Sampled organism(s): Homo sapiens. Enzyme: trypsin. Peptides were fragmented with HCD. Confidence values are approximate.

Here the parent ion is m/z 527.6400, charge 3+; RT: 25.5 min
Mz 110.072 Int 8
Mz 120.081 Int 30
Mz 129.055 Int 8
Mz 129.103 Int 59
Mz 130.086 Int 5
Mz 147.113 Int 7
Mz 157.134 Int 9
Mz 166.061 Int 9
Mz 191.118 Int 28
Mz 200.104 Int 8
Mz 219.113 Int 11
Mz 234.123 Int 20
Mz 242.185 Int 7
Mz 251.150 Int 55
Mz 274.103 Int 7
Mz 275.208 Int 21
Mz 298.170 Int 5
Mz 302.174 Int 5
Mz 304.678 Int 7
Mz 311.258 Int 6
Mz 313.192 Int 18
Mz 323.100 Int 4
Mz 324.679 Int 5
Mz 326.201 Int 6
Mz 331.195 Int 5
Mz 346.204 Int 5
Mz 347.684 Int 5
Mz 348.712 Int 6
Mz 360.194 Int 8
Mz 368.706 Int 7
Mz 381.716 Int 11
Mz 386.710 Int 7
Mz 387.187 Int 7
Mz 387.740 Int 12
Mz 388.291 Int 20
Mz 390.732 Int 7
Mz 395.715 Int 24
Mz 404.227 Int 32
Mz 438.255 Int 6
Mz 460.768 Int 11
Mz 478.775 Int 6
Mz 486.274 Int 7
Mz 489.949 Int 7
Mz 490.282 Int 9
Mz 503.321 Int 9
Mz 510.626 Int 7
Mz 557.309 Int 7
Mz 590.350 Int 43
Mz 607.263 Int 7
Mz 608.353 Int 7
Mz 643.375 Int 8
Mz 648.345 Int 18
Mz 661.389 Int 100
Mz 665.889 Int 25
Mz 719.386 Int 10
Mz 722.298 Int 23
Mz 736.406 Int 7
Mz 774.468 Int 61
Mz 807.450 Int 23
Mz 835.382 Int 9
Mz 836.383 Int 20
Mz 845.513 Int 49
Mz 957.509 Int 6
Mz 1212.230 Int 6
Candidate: LHKSAAQALASDLKK, probability 99%
Modified residues: none
Chemical formula: C69H121N21O21
Monoisotopic mass: 1579.9046 Da
Explained intensity: 68%
Cleavages seen: 11 of 14
Source protein: Testis-expressed protein 13A (TEX13A, Q9BXU3)
Species: Homo sapiens
Assigned peaks: y1 147.113, y2 275.208, y3 388.291, y4 503.321, y5 590.350, y6 661.389, y6 2+ 331.195, y7 774.468, y7 2+ 387.740, y8 845.513, y13 2+ 665.889, y14 3+ 489.949, b2 251.150, b6 608.353, b6 2+ 304.678, b7 736.406, b7 2+ 368.706, b8 807.450, b8 2+ 404.227, b9 2+ 460.768, y1-H2O 129.103, y1-NH3 130.086, y6-H2O 643.375, y9-NH3 2+ 478.775, b7-NH3 719.386, b7-NH3 2+ 360.194, b8-NH3 2+ 395.715, internal AQ 200.104, internal LK 242.185, internal ASD 274.103, internal LASD 387.187, imm(H) 110.072, y14 3+ isotope 490.282